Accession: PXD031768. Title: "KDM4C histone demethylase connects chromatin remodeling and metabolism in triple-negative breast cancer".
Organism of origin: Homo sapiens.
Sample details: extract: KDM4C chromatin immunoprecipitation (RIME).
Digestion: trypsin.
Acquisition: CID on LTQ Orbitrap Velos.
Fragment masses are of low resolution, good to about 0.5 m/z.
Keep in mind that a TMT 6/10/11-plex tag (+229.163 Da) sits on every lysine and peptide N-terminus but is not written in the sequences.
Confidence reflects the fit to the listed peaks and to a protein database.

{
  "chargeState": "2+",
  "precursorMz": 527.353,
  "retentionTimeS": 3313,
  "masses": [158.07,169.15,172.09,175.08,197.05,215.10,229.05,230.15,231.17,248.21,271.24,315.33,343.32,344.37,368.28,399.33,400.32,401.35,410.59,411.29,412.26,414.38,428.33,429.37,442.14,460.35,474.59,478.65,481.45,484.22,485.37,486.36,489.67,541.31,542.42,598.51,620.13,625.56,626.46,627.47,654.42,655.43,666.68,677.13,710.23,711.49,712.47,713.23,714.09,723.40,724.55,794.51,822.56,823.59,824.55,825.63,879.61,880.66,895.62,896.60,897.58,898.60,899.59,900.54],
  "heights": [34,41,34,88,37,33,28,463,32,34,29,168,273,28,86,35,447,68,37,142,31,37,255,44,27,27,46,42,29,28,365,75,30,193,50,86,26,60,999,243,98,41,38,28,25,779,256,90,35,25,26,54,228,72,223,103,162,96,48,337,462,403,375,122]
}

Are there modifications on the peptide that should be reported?
The answer is no.

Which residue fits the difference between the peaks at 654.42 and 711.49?
A residue mass of 57.02, that of glycine (G), matches the observed gap of 57.07.

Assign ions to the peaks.
y1 +R at 175.08, y4 +PVG at 428.33, y5 +L at 541.31, y5++ at 271.24, y6 +I at 654.42, y7 +G at 711.49, b1 +L at 343.32, b2 +G at 400.32, b4 +IL at 626.46, b6 +PV at 822.56, b7 +G at 879.61, y1-NH3 at 158.07, y2-NH3 at 215.10, y4-NH3 at 411.29, a1 at 315.33, a3 at 485.37, a4 at 598.51, b2 13C at 401.35, y4-NH3 13C at 412.26, y4 13C at 429.37, y5 13C at 542.42, b4 13C at 627.47, y6 13C at 655.43, y7 13C at 712.47, b6 13C at 823.59, b7 13C at 880.66

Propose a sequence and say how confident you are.
LGILPVGR, confident, 99%

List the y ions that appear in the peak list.
y1, y4, y5, y6 and y7.

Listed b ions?
b1, b2, b4, b6 and b7.

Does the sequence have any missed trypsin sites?
No site was missed.